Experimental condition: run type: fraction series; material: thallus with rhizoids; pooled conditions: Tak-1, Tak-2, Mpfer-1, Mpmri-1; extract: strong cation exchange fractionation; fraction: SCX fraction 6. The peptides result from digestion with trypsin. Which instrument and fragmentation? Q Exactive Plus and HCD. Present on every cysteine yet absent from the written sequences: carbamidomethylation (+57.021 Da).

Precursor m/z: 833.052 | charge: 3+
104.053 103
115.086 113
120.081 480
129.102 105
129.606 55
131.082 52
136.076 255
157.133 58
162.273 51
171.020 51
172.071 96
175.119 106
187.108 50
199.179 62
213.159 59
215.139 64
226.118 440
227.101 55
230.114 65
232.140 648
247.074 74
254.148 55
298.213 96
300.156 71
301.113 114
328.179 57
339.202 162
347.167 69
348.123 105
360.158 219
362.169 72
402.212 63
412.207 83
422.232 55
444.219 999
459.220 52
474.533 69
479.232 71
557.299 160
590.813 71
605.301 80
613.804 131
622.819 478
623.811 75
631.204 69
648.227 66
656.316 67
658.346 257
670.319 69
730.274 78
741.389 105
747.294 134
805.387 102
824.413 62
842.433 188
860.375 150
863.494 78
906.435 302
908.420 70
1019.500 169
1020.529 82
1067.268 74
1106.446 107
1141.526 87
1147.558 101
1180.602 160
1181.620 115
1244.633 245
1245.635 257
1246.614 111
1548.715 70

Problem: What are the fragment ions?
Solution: 175.119 is y1; 232.140 is y2; 347.167 is y3; 444.219 is y4; 557.299 is y5; 658.346 is y6; 805.387 is y7; 906.435 is y8; 1019.500 is y9; 1147.558 is y10; 1244.633 is y11; 622.819 is y11(2+); 172.071 is b2; 301.113 is b3; 648.227 is b6; 747.294 is b7; 860.375 is b8; 1106.446 is b10; 741.389 is y7-CH4SO; 842.433 is y8-CH4SO; 613.804 is y11-H2O(2+); 631.204 is b6-NH3; 730.274 is b7-NH3; 213.159 is internal VL; 215.139 is internal LT; 226.118 is internal PQ; 247.074 is internal MD; 300.156 is internal AEV; 339.202 is internal PQL; 348.123 is internal EM(ox)A; 360.158 is internal LMD; 104.053 is Imm-M; 120.081 is Imm-F; 1245.635 is y11 13C

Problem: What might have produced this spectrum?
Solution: GNEM(ox)AEVLMDFPQLTM(ox)TLPDGR
Assignment confidence: confident
Next best: n/a

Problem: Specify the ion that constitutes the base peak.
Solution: At m/z 444.219: y4, corresponding to the last 4 residues (PDGR), charge 1+.

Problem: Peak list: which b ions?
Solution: b2, b3, b6, b7, b8 and b10.

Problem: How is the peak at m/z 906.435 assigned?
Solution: At m/z 906.435: y8, corresponding to the last 8 residues (TMTLPDGR), charge 1+.